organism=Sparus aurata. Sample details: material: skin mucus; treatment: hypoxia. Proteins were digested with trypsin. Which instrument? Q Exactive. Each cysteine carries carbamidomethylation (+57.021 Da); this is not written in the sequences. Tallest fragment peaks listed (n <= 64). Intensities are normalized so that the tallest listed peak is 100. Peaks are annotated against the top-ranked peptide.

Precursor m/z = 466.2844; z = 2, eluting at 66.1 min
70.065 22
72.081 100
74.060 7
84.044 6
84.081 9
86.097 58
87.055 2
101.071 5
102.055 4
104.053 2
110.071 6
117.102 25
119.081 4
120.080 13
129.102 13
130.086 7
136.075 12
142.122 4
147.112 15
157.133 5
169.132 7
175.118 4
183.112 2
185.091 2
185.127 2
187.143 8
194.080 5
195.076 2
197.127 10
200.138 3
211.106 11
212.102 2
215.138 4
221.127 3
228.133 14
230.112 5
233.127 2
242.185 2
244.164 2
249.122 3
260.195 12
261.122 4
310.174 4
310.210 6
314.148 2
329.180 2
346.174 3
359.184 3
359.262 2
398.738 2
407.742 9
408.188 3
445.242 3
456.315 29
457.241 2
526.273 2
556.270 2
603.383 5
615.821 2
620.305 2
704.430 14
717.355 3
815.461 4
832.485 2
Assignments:
  70.065 Imm-P
  72.081 Imm-V
  74.060 Imm-T
  84.044 Imm-Q-NH3
  84.081 Imm-K-NH3
  86.097 Imm-L/I
  101.071 Imm-Q
  120.080 Imm-F
  129.102 y1-H2O
  130.086 y1-NH3
  147.112 y1
  169.132 internal-PV-CO
  197.127 internal-PV
  200.138 a2
  211.106 b2-NH3
  212.102 internal-QT-H2O
  221.127 internal-TF-CO
  228.133 b2
  230.112 internal-QT
  242.185 y2-H2O
  249.122 internal-TF
  260.195 y2
  310.210 internal-PVL
  329.180 b3
  346.174 internal-TFP
  359.262 y3
  407.742 y7-H2O 2+
  445.242 internal-TFPV
  456.315 y4
  556.270 b5-NH3
  603.383 y5
  704.430 y6
  815.461 y7-NH3
  832.485 y7
Match: VQTFPVLK (near certain, 99%)
Modified residues: none | Elemental formula: C45H74N10O11 | Calculated mass: 930.5539 Da | Error: +0.4 ppm | Explained intensity: 77% | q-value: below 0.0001 | Taxon: Sparus aurata | Precursor neutral mass: 930.554 Da | Stretches of unproven order: none